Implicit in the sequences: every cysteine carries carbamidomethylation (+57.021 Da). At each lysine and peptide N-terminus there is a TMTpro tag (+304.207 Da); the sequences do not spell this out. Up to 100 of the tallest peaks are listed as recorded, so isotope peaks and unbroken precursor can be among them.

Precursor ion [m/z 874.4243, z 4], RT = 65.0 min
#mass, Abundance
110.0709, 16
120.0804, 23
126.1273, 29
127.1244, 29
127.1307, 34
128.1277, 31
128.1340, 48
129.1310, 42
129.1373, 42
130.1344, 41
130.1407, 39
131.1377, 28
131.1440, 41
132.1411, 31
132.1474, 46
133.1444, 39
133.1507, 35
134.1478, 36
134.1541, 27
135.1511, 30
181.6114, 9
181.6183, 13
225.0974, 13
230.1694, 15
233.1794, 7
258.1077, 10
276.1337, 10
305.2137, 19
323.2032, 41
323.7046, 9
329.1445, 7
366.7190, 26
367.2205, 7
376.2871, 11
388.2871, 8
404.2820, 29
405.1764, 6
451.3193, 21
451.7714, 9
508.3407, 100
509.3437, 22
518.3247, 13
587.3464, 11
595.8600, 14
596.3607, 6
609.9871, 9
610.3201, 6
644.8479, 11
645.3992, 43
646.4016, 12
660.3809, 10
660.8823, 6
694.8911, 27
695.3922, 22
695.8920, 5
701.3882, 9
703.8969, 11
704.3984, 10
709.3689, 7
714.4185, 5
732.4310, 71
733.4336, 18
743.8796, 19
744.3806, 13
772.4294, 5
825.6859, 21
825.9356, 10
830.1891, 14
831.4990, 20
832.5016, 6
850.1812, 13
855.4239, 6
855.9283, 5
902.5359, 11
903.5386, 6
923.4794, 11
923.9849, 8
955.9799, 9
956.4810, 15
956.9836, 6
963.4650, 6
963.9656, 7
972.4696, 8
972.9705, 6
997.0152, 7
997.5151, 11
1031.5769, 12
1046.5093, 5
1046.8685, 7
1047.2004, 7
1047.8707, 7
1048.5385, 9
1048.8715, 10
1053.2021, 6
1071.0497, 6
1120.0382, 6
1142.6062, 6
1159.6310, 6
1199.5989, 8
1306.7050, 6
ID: VNS[Phospho]NGKES[Phospho]PGSSEFFQEAVSHGK
Probability: 0.95
Molecular formula: C127[13C]21H233N33[15N]6O53P2 | Monoisotopic mass: 3493.6738 Da | Mass error: -1.6 ppm | Share of listed intensity explained: 81% | Protein's organism: Homo sapiens
Peak labels: 451.3193 = y1; 508.3407 = y2; 645.3992 = y3; 323.2032 = y3(2+); 732.4310 = y4; 366.7190 = y4(2+); 831.4990 = y5; 902.5359 = y6; 451.7714 = y6(2+); 1031.5769 = y7; 1159.6310 = y8; 1306.7050 = y9; 955.9799 = y15(2+); 404.2820 = b1; 518.3247 = b2; 644.8479 = b6(2+); 709.3689 = b7(2+); 714.4185 = y4-18; 1142.6062 = y8-17; 587.3464 = b3-98; 701.3882 = b4-98; 595.8600 = b6-98(2+); 660.3809 = b7-98(2+); 743.8796 = b8-98(2+); 972.4696 = b13-98(2+); 376.2871 = a1; 225.0974 = int(SH); 258.1077 = int(QE); 276.1337 = int(FQ); 329.1445 = int(QEA); 405.1764 = int(FQE); 110.0709 = imm H; 120.0804 = imm F; 305.2137 = intact tag; 126.1273 = reporter; 127.1244 = reporter; 127.1307 = reporter; 128.1277 = reporter; 128.1340 = reporter; 129.1310 = reporter; 129.1373 = reporter; 130.1344 = reporter; 130.1407 = reporter; 131.1377 = reporter; 131.1440 = reporter; 132.1411 = reporter; 132.1474 = reporter; 133.1444 = reporter; 133.1507 = reporter; 134.1478 = reporter; 134.1541 = reporter; 135.1511 = reporter; 323.7046 = y3(2+) M+1; 367.2205 = y4(2+) M+1; 509.3437 = y2 M+1; 596.3607 = b6-98(2+) M+1; 646.4016 = y3 M+1; 660.8823 = b7-98(2+) M+1; 733.4336 = y4 M+1; 744.3806 = b8-98(2+) M+1; 832.5016 = y5 M+1; 903.5386 = y6 M+1; 956.4810 = y15(2+) M+1; 956.9836 = y15(2+) M+2; 972.9705 = b13-98(2+) M+1

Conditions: The sample was sourced from Homo sapiens. Conditions of this sample: strain: RPE1; material: cells; tmt mix: wild type and Cdh1 mutant, barasertib and untreated. Enzyme: trypsin. Tandem mass spectra were obtained on Orbitrap Eclipse by means of HCD fragmentation.